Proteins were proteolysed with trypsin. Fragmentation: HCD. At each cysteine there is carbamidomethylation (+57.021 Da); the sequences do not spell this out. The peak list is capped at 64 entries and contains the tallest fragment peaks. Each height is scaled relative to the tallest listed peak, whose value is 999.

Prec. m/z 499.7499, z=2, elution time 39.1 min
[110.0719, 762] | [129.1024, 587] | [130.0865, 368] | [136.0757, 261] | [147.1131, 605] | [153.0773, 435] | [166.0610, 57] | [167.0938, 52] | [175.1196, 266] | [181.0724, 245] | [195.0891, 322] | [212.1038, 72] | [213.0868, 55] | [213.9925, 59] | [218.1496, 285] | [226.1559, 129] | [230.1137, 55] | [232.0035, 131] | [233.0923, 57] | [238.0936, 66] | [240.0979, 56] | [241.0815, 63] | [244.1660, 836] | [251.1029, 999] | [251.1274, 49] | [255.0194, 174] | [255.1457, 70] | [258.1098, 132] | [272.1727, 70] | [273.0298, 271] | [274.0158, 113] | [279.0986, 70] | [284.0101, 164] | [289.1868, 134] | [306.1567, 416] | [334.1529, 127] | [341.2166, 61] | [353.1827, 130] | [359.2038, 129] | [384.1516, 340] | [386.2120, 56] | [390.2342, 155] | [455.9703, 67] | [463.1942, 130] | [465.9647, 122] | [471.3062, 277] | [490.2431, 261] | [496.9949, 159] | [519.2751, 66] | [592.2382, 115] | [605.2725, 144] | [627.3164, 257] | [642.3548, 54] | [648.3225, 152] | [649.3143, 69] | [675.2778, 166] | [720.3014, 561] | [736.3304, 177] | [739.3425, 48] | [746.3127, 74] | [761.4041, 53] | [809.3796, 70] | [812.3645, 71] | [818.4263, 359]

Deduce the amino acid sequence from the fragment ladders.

The uncharged mass of the precursor at m/z 499.7499 (2+) is 997.485 Da.

From the C-terminus, the y series, with water plus one proton (19.018) as its origin:
y1 147.1131: +128.0953 = K
y2 218.1496: +71.0365 = A
y3 289.1868: +71.0372 = A
y4 390.2342: +101.0474 = T
y5 519.2751: +129.0409 = E
y6 648.3225: +129.0474 = E
y7 761.4041: +113.0816 = L/I
y8 818.4263: +57.0222 = G
From the final y ion to the whole peptide (MH+): 180.07 = H with the terminal +43.01

In the b series, reading runs from the N-terminus and begins at a proton (1.007):
b1 181.0724: +180.0651 = H with the terminal +43.01
b2 238.0936: +57.0212 = G

Peptide matched to the spectrum: [Carbamyl]-HGLEETAAK, computed mass 997.483 Da. Telling L from I takes more than these masses.

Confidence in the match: 99%
Marked peaks:
y(1): 147.1131
y(2): 218.1496
y(3): 289.1868
y(4): 390.2342
y(5): 519.2751
y(6): 648.3225
y(7): 761.4041
y(8): 818.4263
b(1): 181.0724
b(2): 238.0936
y(1)-18: 129.1024
y(1)-17: 130.0865
a(1): 153.0773
immonium H: 110.0719